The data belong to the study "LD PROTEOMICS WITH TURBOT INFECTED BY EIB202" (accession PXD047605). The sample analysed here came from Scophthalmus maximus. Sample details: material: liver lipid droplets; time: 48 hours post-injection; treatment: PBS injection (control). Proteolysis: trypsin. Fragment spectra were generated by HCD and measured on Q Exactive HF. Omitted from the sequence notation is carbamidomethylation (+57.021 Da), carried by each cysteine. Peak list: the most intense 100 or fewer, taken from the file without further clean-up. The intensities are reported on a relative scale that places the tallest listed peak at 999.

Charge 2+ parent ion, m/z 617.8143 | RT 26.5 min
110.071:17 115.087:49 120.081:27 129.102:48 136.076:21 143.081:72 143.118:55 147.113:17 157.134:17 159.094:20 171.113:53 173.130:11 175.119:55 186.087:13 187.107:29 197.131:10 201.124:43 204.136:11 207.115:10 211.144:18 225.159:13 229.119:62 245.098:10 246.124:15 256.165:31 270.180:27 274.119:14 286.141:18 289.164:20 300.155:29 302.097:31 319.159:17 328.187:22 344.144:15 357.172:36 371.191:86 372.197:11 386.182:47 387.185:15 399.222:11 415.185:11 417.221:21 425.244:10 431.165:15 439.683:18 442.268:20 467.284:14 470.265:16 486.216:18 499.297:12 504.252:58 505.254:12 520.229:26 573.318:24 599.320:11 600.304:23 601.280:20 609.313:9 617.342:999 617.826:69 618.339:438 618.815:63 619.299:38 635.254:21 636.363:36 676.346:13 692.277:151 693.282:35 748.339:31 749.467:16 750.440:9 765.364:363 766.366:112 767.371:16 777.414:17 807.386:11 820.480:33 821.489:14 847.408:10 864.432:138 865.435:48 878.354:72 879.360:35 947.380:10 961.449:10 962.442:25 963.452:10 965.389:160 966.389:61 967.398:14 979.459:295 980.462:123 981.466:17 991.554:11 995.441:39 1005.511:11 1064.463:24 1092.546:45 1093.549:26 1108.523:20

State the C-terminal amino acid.
R, that is, arginine.

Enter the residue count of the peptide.
The peptide is 11 residues long.

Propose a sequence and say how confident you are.
- AAIDVFNSQNR, almost certain, 99%

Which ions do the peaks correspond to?
| m/z | ion |
|---|---|
| 115.087 | a2 |
| 120.081 | F immonium |
| 143.081 | b2 |
| 175.119 | y1 |
| 201.124 | int. ID-28 |
| 229.119 | int. ID |
| 256.165 | b3 |
| 289.164 | y2 |
| 300.155 | int. AID |
| 328.187 | int. IDV |
| 371.191 | b4 |
| 372.197 | b4 M+1 |
| 399.222 | int. AIDV |
| 417.221 | y3 |
| 442.268 | a5 |
| 470.265 | b5 |
| 504.252 | y4 |
| 505.254 | y4 M+1 |
| 599.320 | b6-18 |
| 748.339 | y6-17 |
| 765.364 | y6 |
| 766.366 | y6 M+1 |
| 767.371 | y6 M+2 |
| 847.408 | y7-17 |
| 864.432 | y7 |
| 865.435 | y7 M+1 |
| 961.449 | y8-18 |
| 979.459 | y8 |
| 980.462 | y8 M+1 |
| 981.466 | y8 M+2 |
| 1092.546 | y9 |
| 1093.549 | y9 M+1 |

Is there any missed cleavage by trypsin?
None were missed.